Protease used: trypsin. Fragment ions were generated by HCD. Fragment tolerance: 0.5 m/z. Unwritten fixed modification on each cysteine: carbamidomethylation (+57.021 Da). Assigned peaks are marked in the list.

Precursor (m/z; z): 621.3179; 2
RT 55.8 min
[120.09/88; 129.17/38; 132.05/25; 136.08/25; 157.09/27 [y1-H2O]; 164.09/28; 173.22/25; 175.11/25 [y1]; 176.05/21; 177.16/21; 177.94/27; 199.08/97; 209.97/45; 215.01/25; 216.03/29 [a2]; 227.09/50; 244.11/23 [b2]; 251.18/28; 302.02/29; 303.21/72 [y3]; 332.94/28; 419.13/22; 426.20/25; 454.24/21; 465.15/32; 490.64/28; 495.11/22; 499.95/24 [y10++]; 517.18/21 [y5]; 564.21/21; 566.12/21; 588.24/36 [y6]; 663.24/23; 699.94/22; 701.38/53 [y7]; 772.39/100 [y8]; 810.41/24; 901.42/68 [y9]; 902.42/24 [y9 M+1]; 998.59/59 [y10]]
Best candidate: GWPEALAVDGAR
Chance of being right: 99%
Other candidates: n/a
Modified residues: none | Chemical formula: C55H84N16O17 | Error: +1.0 ppm | Backbone bonds with an ion: 8 of 11 | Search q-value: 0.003 | Specificity: one end was not made by the enzyme